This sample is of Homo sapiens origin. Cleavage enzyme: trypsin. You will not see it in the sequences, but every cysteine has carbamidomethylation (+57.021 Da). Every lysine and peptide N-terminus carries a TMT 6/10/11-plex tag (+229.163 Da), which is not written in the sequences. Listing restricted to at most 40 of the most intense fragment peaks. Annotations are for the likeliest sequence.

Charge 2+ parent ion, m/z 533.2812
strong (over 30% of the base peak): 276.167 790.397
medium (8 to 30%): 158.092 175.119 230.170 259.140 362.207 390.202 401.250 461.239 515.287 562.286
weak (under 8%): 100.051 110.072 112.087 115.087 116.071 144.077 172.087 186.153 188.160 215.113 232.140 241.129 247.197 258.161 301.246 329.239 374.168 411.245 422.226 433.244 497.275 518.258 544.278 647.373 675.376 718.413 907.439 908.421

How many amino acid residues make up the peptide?
Residues: 7.

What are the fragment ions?
175.12 y1; 276.17 y2; 390.20 b1; 461.24 b2; 562.29 b3; 675.38 b4; 790.40 b5; 158.09 y1-NH3; 259.14 y2-NH3; 374.17 y3-NH3; 544.28 b3-H2O; 362.21 a1; 433.24 a2; 647.37 a4; 112.09 imm(R-NH3); 230.17 cleaved tag

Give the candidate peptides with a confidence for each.
1) CATLDTR - 98%